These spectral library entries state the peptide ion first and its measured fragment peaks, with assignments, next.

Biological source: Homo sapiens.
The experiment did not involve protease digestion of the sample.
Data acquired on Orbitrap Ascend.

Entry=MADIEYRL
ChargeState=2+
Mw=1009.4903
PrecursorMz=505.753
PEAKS
• 120.081 Th, 83
• 130.069 Th, 80
• 132.102 Th, 57 (y1)
• 136.076 Th, 39 (immonium Y)
• 145.097 Th, 102
• 149.045 Th, 28
• 158.063 Th, 40
• 166.086 Th, 27
• 173.092 Th, 45
• 175.090 Th, 221 (a2)
• 184.073 Th, 26
• 201.123 Th, 60
• 203.085 Th, 78 (b2)
• 235.120 Th, 78
• 283.049 Th, 34
• 302.136 Th, 31
• 318.112 Th, 205 (b3)
• 367.614 Th, 50
• 403.203 Th, 32
• 417.035 Th, 26
• 418.145 Th, 35
• 427.150 Th, 137
• 451.267 Th, 221 (y3)
• 467.224 Th, 27
• 479.299 Th, 45
• 480.300 Th, 97
• 488.256 Th, 36
• 563.097 Th, 44
• 580.309 Th, 353 (y4)
• 637.172 Th, 28
• 693.394 Th, 321 (y5)
• 695.336 Th, 48
• 750.229 Th, 63
• 762.227 Th, 30
• 766.369 Th, 27
• 808.420 Th, 999 (y6)
• 837.456 Th, 74
• 849.296 Th, 31
• 879.459 Th, 703 (y7)
• 911.491 Th, 90
Assignment confidence: 99%

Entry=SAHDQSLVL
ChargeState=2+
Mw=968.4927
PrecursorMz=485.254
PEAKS
• 110.071 Th, 51 (immonium H)
• 129.102 Th, 73
• 132.102 Th, 191 (y1)
• 136.076 Th, 202
• 165.055 Th, 173
• 182.081 Th, 256
• 202.107 Th, 94
• 217.082 Th, 105
• 231.170 Th, 220 (y2)
• 233.096 Th, 48
• 245.077 Th, 48
• 283.129 Th, 211
• 296.135 Th, 72 (b3)
• 347.170 Th, 101
• 347.662 Th, 59
• 396.158 Th, 52
• 411.163 Th, 74 (b4)
• 444.210 Th, 97
• 444.264 Th, 50
• 449.166 Th, 47
• 539.221 Th, 217 (b5)
• 545.313 Th, 49
• 557.293 Th, 128
• 575.251 Th, 68
• 608.242 Th, 321 (b6-H2O)
• 626.253 Th, 510 (b6)
• 645.298 Th, 76
• 685.389 Th, 58
• 688.335 Th, 140
• 693.331 Th, 75
• 711.342 Th, 403 (a7)
• 721.327 Th, 909 (b7-H2O)
• 726.380 Th, 43
• 739.337 Th, 999 (b7)
• 771.366 Th, 43
• 789.384 Th, 61
• 810.415 Th, 70 (a8)
• 820.395 Th, 112 (b8-H2O)
• 838.406 Th, 421 (b8)
• 968.550 Th, 89
Assignment confidence: 99%

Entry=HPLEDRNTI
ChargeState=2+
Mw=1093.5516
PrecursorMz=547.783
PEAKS
• 110.071 Th, 196 (immonium H)
• 183.150 Th, 37
• 211.145 Th, 12
• 219.134 Th, 27
• 235.119 Th, 116 (b2)
• 330.193 Th, 42 (b3-H2O)
• 362.137 Th, 13
• 413.707 Th, 14
• 503.293 Th, 26 (y4)
• 506.775 Th, 13
• 538.273 Th, 54
• 591.327 Th, 19
• 618.321 Th, 47 (y5)
• 646.373 Th, 25
• 674.364 Th, 48
• 738.362 Th, 56
• 747.364 Th, 140 (y6)
• 783.427 Th, 24
• 811.421 Th, 29
• 844.419 Th, 19
• 847.425 Th, 40
• 860.448 Th, 212 (y7)
• 866.460 Th, 16
• 875.410 Th, 61
• 894.456 Th, 16
• 912.469 Th, 60
• 930.476 Th, 34
• 932.446 Th, 23
• 945.437 Th, 16
• 948.468 Th, 30
• 957.501 Th, 719 (y8)
• 963.465 Th, 106 (b8)
• 976.424 Th, 13
• 976.471 Th, 97
• 981.479 Th, 31
• 1011.538 Th, 174
• 1029.550 Th, 102
• 1058.535 Th, 32
• 1076.548 Th, 999
• 1094.558 Th, 677 (precursor)
Assignment confidence: 99%